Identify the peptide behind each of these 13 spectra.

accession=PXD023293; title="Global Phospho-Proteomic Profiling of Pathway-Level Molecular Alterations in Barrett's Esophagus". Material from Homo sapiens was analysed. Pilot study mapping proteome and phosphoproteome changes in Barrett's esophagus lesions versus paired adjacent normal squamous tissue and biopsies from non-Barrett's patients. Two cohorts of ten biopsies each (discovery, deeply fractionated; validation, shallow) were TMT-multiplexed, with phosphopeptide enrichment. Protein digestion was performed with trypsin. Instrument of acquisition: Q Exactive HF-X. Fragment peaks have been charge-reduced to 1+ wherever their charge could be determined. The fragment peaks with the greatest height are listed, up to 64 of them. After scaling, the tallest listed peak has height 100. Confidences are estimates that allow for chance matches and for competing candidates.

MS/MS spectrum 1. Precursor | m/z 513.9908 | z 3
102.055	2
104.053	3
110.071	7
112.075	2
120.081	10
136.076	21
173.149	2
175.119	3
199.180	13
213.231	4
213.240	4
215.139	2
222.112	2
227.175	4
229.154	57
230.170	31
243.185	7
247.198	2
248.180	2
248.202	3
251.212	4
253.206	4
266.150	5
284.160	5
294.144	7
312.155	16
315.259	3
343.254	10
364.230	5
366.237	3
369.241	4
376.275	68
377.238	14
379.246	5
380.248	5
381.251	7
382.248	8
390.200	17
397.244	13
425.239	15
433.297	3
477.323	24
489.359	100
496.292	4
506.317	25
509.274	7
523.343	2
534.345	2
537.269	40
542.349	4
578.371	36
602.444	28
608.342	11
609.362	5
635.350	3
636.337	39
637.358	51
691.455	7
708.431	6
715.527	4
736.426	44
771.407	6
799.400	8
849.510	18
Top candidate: [TMT6plex]-LYMVLITTK[TMT6plex]
Chance of being right: 99%
Theoretical neutral mass: 1538.9512 Da
Error: -0.4 ppm
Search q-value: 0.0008
Observed mass: 1538.951 Da
Fragment annotation: 376.275 is y1 | 477.323 is y2 | 578.371 is y3 | 691.455 is y4 | 343.254 is b1 | 506.317 is b2 | 637.358 is b3 | 736.426 is b4 | 849.510 is b5 | 315.259 is a1 | 609.362 is a3 | 708.431 is a4 | 104.053 is imm. M | 136.076 is imm. Y | 230.170 is cleaved tag

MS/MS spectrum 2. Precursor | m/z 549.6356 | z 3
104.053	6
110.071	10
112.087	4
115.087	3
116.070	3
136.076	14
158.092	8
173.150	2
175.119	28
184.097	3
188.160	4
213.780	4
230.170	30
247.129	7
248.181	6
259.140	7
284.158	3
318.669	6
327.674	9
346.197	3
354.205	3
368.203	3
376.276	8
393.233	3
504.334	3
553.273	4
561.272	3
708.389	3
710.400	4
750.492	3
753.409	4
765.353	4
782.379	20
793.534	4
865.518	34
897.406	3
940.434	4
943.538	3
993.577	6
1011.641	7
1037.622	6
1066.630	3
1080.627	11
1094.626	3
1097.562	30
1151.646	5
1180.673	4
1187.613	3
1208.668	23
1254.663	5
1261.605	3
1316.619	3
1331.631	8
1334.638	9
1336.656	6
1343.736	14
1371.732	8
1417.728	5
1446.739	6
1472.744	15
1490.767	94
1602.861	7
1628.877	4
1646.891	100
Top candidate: [TMT6plex]-YK[TMT6plex]DQTGGYTR
Chance of being right: 99%
Theoretical neutral mass: 1645.8830 Da
Error: +1.2 ppm
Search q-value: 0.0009
Observed mass: 1645.885 Da
Fragment annotation: 175.119 is y1 | 553.273 is y5 | 782.379 is y7 | 897.406 is y8 | 1254.663 is y9 | 393.233 is b1 | 750.492 is b2 | 865.518 is b3 | 993.577 is b4 | 1094.626 is b5 | 1151.646 is b6 | 1208.668 is b7 | 1371.732 is b8 | 158.092 is y1-NH3 | 259.140 is y2-NH3 | 765.353 is y7-NH3 | 1066.630 is a5 | 1180.673 is a7 | 1343.736 is a8 | 1646.891 is precursor | 112.087 is imm. R-NH3 | 136.076 is imm. Y | 230.170 is cleaved tag

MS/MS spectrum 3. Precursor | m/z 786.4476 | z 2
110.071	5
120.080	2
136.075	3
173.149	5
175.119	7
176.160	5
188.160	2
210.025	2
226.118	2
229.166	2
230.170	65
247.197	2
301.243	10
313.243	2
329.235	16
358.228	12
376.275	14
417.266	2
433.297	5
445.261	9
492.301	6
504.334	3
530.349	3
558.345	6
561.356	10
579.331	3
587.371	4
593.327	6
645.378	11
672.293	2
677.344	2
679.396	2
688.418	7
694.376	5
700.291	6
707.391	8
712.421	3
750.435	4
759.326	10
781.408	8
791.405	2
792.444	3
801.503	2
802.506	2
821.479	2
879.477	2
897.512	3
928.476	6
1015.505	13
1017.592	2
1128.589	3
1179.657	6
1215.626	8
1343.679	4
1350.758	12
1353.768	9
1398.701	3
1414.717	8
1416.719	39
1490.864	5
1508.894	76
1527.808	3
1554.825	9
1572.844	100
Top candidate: [TMT6plex]-VYSQLTM[Oxidation]QK[TMT6plex]
Chance of being right: 90%
Theoretical neutral mass: 1570.8795 Da
Error: +0.8 ppm
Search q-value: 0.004
Observed mass: 1570.881 Da
Fragment annotation: 376.275 is y1 | 504.334 is y2 | 329.235 is b1 | 492.301 is b2 | 579.331 is b3 | 707.391 is b4 | 587.371 is y3-CH4SO | 688.418 is y4-CH4SO | 801.503 is y5-CH4SO | 1179.657 is y8-CH4SO | 301.243 is a1 | 679.396 is a4 | 136.075 is imm. Y | 230.170 is cleaved tag

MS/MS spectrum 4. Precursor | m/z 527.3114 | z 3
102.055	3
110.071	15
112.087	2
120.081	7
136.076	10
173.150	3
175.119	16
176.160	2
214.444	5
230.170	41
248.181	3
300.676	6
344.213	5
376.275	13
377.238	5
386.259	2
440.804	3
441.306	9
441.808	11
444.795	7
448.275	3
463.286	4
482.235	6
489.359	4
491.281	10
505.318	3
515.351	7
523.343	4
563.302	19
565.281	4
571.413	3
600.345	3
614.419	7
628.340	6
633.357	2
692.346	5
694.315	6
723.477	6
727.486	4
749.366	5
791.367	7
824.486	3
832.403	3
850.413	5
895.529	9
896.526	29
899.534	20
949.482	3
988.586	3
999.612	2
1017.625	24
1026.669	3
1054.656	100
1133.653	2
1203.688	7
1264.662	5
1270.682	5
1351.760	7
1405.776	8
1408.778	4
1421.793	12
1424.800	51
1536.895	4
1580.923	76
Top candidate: [TMT6plex]-FADEGTVVK[TMT6plex]R
Chance of being right: 99%
Theoretical neutral mass: 1578.9135 Da
Error: -0.7 ppm
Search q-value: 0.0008
Observed mass: 1578.912 Da
Fragment annotation: 175.119 is y1 | 444.795 is y6^2+ | 1017.625 is y7 | 1203.688 is y9 | 377.238 is b1 | 448.275 is b2 | 563.302 is b3 | 692.346 is b4 | 749.366 is b5 | 850.413 is b6 | 949.482 is b7 | 515.351 is y2-NH3 | 614.419 is y3-NH3 | 999.612 is y7-H2O | 832.403 is b6-H2O | 102.055 is imm. E | 112.087 is imm. R-NH3 | 120.081 is imm. F | 230.170 is cleaved tag

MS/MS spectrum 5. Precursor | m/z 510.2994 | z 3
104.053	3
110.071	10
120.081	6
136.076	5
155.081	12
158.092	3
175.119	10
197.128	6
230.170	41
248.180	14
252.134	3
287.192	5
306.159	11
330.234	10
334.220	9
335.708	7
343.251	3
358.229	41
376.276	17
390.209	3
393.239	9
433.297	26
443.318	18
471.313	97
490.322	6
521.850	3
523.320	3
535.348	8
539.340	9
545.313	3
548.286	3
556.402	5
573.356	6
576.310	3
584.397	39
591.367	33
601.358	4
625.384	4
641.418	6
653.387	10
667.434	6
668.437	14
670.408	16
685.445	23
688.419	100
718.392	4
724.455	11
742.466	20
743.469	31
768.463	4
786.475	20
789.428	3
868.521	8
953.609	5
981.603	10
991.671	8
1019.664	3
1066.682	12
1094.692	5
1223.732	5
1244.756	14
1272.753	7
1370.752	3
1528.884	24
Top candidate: [TMT6plex]-RPGVTAGILEMR
Chance of being right: 90%
Theoretical neutral mass: 1527.8758 Da
Error: +0.4 ppm
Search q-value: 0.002
Observed mass: 1527.876 Da
Fragment annotation: 175.119 is y1 | 306.159 is y2 | 548.286 is y4 | 718.392 is y6 | 789.428 is y7 | 868.521 is b7 | 981.603 is b8 | 1094.692 is b9 | 1223.732 is b10 | 158.092 is y1-NH3 | 523.320 is b3-NH3 | 539.340 is b9-NH3^2+ | 953.609 is a8 | 1528.884 is precursor | 104.053 is imm. M | 230.170 is cleaved tag

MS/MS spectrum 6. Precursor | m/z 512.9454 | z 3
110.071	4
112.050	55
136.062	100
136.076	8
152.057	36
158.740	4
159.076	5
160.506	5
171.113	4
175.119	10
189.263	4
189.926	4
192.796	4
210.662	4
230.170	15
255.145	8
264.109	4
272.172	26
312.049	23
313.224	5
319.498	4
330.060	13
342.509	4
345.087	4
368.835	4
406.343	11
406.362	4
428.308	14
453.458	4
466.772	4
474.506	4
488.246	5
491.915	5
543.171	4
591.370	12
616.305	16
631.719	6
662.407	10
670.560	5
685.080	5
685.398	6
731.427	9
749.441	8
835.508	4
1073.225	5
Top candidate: [TMT6plex]-VVYASATGASEPR
Chance of being right: 99%
Theoretical neutral mass: 1535.8147 Da
Error: -0.2 ppm
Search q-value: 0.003
Observed mass: 1535.814 Da
Fragment annotation: 175.119 is y1 | 272.172 is y2 | 488.246 is y4 | 616.305 is y6 | 428.308 is b2 | 591.370 is b3 | 662.407 is b4 | 749.441 is b5 | 255.145 is y2-NH3 | 731.427 is b5-H2O | 136.076 is imm. Y | 230.170 is cleaved tag

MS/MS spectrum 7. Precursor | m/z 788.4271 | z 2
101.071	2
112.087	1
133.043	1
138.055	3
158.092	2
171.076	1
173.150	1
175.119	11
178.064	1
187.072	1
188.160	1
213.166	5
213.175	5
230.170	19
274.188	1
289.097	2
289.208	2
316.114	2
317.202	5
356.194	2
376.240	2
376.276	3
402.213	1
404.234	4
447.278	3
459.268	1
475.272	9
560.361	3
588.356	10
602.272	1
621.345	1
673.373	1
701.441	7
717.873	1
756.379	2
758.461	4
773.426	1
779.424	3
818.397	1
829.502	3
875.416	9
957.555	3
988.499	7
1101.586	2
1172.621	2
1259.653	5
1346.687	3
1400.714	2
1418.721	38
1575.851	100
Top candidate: [TMT6plex]-SSALLGAQC[Carbamidomethyl]QGVR
Chance of being right: 99%
Theoretical neutral mass: 1574.8402 Da
Error: -0.3 ppm
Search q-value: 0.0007
Observed mass: 1574.840 Da
Fragment annotation: 175.119 is y1 | 274.188 is y2 | 459.268 is y4 | 818.397 is y7 | 875.416 is y8 | 988.499 is y9 | 1101.586 is y10 | 1172.621 is y11 | 1259.653 is y12 | 317.202 is b1 | 404.234 is b2 | 475.272 is b3 | 588.356 is b4 | 701.441 is b5 | 758.461 is b6 | 829.502 is b7 | 957.555 is b8 | 158.092 is y1-NH3 | 602.272 is y5-NH3 | 289.208 is a1 | 376.240 is a2 | 447.278 is a3 | 560.361 is a4 | 779.424 is precursor-H2O^2+ | 1575.851 is precursor | 101.071 is imm. Q | 112.087 is imm. R-NH3 | 133.043 is imm. C(cam) | 230.170 is cleaved tag

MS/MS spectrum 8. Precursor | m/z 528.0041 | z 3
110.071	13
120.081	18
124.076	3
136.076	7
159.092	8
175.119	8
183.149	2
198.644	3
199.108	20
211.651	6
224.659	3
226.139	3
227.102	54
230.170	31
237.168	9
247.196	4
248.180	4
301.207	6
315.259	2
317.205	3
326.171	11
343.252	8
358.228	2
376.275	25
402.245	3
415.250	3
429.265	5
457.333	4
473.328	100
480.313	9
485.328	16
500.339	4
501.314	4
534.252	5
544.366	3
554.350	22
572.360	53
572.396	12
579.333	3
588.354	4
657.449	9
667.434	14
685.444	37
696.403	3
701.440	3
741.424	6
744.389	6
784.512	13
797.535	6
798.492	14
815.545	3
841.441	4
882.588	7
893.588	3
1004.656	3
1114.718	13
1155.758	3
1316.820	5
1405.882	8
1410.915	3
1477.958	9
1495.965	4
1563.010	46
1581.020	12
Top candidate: [TMT6plex]-AAISLVPEVPK[TMT6plex]
Chance of being right: 99%
Theoretical neutral mass: 1580.9907 Da
Error: -0.2 ppm
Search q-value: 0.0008
Observed mass: 1580.990 Da
Fragment annotation: 376.275 is y1 | 473.328 is y2 | 237.168 is y2^2+ | 572.396 is y3 | 701.440 is y4 | 798.492 is y5 | 301.207 is b1 | 485.328 is b3 | 572.360 is b4 | 685.444 is b5 | 784.512 is b6 | 554.350 is b4-H2O | 667.434 is b5-H2O | 457.333 is a3 | 544.366 is a4 | 657.449 is a5 | 199.108 is int(PE-CO) | 227.102 is int(PE) | 326.171 is int(VPE) | 230.170 is cleaved tag

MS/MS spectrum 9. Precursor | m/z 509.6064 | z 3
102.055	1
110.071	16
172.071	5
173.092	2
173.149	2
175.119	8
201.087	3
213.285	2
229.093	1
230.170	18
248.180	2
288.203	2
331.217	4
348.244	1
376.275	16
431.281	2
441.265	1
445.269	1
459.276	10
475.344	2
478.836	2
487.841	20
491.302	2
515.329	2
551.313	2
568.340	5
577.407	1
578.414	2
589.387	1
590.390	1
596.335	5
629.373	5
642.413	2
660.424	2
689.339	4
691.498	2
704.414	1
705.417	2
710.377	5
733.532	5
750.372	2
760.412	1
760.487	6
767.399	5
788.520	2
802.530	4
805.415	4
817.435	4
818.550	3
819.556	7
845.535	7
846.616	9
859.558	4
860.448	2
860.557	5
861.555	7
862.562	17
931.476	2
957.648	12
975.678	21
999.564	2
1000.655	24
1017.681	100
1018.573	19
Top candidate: [TMT6plex]-TQHNGMNNIIR
Chance of being right: 99%
Theoretical neutral mass: 1525.7986 Da
Error: -0.8 ppm
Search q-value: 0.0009
Observed mass: 1525.797 Da
Fragment annotation: 175.119 is y1 | 288.203 is y2 | 515.329 is y4 | 629.373 is y5 | 760.412 is y6 | 817.435 is y7 | 931.476 is y8 | 331.217 is b1 | 459.276 is b2 | 596.335 is b3 | 710.377 is b4 | 767.399 is b5 | 441.265 is b2-H2O | 750.372 is b5-NH3 | 431.281 is a2 | 568.340 is a3 | 110.071 is imm. H | 230.170 is cleaved tag

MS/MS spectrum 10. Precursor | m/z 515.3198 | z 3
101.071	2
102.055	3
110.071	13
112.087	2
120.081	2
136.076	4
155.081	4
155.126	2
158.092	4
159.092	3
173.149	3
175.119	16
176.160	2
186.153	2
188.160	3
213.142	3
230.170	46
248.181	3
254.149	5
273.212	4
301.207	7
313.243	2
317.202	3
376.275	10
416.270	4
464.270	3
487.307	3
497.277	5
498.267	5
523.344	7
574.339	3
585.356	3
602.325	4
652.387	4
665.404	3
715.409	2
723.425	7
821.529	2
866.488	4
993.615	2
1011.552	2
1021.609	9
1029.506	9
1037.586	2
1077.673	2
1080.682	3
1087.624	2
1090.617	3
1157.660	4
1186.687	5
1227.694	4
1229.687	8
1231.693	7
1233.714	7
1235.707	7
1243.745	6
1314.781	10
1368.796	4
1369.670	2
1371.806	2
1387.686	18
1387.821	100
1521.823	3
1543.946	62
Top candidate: [TMT6plex]-AYK[TMT6plex]AEFK[TMT6plex]
Chance of being right: 90%
Theoretical neutral mass: 1542.9378 Da
Error: -0.2 ppm
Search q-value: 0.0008
Observed mass: 1542.938 Da
Fragment annotation: 376.275 is y1 | 523.344 is y2 | 652.387 is y3 | 723.425 is y4 | 1080.682 is y5 | 1243.745 is y6 | 301.207 is b1 | 464.270 is b2 | 821.529 is b3 | 1021.609 is b5 | 273.212 is a1 | 993.615 is a5 | 1543.946 is precursor | 102.055 is imm. E | 120.081 is imm. F | 136.076 is imm. Y | 230.170 is cleaved tag

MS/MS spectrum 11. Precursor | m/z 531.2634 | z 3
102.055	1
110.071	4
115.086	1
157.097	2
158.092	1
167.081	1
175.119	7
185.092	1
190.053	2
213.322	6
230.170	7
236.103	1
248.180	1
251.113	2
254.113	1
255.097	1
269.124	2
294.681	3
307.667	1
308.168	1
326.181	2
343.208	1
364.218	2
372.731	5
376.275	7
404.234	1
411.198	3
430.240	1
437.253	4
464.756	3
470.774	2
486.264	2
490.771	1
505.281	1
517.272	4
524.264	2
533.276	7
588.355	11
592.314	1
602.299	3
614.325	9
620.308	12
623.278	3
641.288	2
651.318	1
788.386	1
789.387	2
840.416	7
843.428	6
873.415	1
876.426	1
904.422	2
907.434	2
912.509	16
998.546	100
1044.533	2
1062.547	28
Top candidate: [TMT6plex]-SSESPSSSPSSPAR
Chance of being right: 99%
Theoretical neutral mass: 1590.7688 Da
Error: -0.3 ppm
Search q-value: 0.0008
Observed mass: 1590.768 Da
Fragment annotation: 175.119 is y1 | 343.208 is y3 | 430.240 is y4 | 517.272 is y5 | 614.325 is y6 | 307.667 is y6^2+ | 788.386 is y8 | 404.234 is b2 | 533.276 is b3 | 620.308 is b4 | 158.092 is y1-NH3 | 326.181 is y3-NH3 | 602.299 is b4-H2O | 873.415 is b7-H2O | 505.281 is a3 | 592.314 is a4 | 102.055 is imm. E | 230.170 is cleaved tag

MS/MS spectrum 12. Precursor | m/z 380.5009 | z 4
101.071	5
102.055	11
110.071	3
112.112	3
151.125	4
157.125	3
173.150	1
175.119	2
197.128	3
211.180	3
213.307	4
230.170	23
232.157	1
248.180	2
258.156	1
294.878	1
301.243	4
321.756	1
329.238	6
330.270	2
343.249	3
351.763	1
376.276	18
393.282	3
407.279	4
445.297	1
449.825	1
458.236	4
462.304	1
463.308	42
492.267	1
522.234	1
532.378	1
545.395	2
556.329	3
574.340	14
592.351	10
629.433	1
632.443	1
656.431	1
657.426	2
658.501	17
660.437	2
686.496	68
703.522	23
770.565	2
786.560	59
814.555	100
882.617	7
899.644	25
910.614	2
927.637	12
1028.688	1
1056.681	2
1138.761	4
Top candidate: [TMT6plex]-VK[TMT6plex]QIESK[TMT6plex]
Chance of being right: 85%
Not ruled out: [TMT6plex]-K[TMT6plex]VGALESK[TMT6plex] (10%)
The fragments do not clearly separate these candidates.
Theoretical neutral mass: 1517.9750 Da
Error: -0.3 ppm
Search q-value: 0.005
Observed mass: 1517.974 Da
Fragment annotation (top candidate): 376.276 is y1 | 463.308 is y2 | 232.157 is y2^2+ | 592.351 is y3 | 329.238 is b1 | 686.496 is b2 | 814.555 is b3 | 927.637 is b4 | 1056.681 is b5 | 445.297 is y2-H2O | 574.340 is y3-H2O | 910.614 is b4-NH3 | 301.243 is a1 | 658.501 is a2 | 786.560 is a3 | 899.644 is a4 | 1028.688 is a5 | 101.071 is imm. Q | 102.055 is imm. E | 230.170 is cleaved tag

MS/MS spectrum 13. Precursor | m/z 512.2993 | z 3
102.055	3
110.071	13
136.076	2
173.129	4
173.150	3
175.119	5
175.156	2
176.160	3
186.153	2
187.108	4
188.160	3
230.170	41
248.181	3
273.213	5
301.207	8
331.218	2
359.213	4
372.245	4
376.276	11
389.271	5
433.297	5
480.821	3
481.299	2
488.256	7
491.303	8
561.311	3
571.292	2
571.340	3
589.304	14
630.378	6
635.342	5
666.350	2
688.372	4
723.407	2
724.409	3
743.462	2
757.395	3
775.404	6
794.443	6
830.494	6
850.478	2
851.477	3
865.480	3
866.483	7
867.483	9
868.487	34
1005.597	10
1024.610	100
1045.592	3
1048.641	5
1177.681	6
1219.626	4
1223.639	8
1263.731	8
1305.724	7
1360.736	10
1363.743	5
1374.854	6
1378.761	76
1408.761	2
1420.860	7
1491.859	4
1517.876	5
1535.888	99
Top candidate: [TMT6plex]-EETVSLRK[TMT6plex]D
Chance of being right: 90%
Theoretical neutral mass: 1533.8768 Da
Error: -0.5 ppm
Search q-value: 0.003
Observed mass: 1533.876 Da
Fragment annotation: 491.303 is y2 | 359.213 is b1 | 488.256 is b2 | 589.304 is b3 | 688.372 is b4 | 775.404 is b5 | 630.378 is y3-NH3 | 743.462 is y4-NH3 | 830.494 is y5-NH3 | 571.292 is b3-H2O | 757.395 is b5-H2O | 331.218 is a1 | 561.311 is a3 | 102.055 is imm. E | 230.170 is cleaved tag